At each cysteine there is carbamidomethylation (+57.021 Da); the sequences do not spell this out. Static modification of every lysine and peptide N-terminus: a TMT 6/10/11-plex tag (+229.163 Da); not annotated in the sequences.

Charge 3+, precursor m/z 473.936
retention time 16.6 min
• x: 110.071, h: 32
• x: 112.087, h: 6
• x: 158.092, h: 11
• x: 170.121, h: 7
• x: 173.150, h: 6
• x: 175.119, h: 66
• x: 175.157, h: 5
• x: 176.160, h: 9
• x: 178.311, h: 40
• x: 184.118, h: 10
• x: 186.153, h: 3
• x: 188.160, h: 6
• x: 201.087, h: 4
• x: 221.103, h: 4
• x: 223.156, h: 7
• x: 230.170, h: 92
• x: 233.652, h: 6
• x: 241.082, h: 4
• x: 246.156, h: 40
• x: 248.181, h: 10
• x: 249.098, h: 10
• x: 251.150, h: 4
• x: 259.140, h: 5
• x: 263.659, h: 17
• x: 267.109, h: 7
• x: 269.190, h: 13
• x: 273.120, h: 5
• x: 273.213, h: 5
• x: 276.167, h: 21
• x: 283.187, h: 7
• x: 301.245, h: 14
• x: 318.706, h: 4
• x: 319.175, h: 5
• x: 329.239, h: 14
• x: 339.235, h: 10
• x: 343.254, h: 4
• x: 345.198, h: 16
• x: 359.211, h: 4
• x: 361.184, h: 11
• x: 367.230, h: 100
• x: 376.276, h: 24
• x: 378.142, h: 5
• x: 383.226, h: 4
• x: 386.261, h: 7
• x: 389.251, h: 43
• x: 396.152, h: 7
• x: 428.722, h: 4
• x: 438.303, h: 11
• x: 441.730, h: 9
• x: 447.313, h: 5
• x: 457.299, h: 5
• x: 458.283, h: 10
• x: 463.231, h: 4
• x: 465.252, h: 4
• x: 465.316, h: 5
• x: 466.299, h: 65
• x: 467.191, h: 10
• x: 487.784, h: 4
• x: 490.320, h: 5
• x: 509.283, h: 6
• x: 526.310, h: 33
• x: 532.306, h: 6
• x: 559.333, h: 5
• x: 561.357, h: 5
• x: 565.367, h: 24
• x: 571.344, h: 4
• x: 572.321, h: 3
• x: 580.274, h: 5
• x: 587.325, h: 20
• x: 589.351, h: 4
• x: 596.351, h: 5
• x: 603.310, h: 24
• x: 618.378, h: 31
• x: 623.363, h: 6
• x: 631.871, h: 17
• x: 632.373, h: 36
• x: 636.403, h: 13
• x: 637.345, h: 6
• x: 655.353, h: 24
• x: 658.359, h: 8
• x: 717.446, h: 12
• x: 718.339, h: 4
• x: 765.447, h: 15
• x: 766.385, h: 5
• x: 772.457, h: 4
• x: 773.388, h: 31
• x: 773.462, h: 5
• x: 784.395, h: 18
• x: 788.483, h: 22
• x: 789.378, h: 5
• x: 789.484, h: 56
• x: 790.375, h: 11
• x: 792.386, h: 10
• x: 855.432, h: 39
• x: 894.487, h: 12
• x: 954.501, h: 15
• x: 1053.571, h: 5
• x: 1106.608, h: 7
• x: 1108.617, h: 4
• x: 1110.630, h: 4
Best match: HVVAEEHITR
Reliability: very strong
Mods: only the fixed ones
Elemental formula: C59[13C]4H103N18[15N]O18
Share of listed intensity explained: 54%
Cleavages seen: 9 of 9
Observed mass: 1418.786 Da
Fragment annotation: 175.119 is y1 +R | 276.167 is y2 +T | 389.251 is y3 +I | 526.310 is y4 +H | 263.659 is y4^2+ | 655.353 is y5 +E | 784.395 is y6 +E | 855.432 is y7 +A | 954.501 is y8 +V | 1053.571 is y9 +V | 367.230 is b1 +H | 184.118 is b1^2+ | 466.299 is b2 +V | 233.652 is b2^2+ | 565.367 is b3 +V | 283.187 is b3^2+ | 636.403 is b4 +A | 318.706 is b4^2+ | 765.447 is b5 +E | 383.226 is b5^2+ | 894.487 is b6 +E | 158.092 is y1-17 | 259.140 is y2-17 | 509.283 is y4-17 | 637.345 is y5-18 | 319.175 is y5-18^2+ | 766.385 is y6-18 | 339.235 is a1 | 438.303 is a2 | 201.087 is AE internal | 223.156 is HI-28 internal | 249.098 is EH-18 internal | 251.150 is HI internal | 267.109 is EH internal | 378.142 is EEH-18 internal | 396.152 is EEH internal | 467.191 is AEEH internal | 110.071 is immonium H | 112.087 is immonium R-17 | 230.170 is cleaved tag

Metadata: Species: Arabidopsis thaliana. Experimental condition: strain: Col-4; material: seedlings; genotype: wild type; medium: half-strength Murashige and Skoog, 1% sucrose, agar; fraction: 5. The digesting enzyme was trypsin. Instrument: Orbitrap Fusion Lumos; fragmentation: HCD.